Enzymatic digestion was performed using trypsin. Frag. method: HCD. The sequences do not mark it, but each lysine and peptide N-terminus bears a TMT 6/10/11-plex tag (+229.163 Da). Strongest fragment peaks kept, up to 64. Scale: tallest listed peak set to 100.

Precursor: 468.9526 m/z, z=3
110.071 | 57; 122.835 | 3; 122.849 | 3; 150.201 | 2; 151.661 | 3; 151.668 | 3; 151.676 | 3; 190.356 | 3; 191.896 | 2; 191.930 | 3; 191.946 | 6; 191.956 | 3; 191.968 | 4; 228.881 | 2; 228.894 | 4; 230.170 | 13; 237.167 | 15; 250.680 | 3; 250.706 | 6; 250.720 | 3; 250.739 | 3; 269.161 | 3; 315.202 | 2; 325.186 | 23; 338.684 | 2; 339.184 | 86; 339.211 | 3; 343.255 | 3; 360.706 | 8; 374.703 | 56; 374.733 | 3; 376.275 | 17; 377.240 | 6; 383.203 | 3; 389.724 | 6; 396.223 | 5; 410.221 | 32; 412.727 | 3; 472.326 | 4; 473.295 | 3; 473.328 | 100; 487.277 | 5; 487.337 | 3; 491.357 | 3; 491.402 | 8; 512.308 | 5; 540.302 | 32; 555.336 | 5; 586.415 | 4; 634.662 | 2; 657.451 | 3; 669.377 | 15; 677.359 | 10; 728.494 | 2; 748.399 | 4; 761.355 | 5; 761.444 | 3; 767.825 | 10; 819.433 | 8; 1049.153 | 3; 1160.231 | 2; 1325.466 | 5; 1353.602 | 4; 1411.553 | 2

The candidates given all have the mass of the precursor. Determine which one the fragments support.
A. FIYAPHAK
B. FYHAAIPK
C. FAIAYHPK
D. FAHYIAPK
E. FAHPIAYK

Choose B, FYHAAIPK. Tally of matched b and y ions: 2 for A, 14 for B, 4 for C, 7 for D and 2 for E.

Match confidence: confident
Ion assignments:
y1	376.275
y2	473.328
y2(2+)	237.167
y3	586.415
y4	657.451
y5	728.494
b1	377.240
b2	540.302
b3	677.359
b3(2+)	339.184
b4	748.399
b4(2+)	374.703
b5	819.433
b5(2+)	410.221
a2	512.308
Imm-H	110.071
tag ion	230.170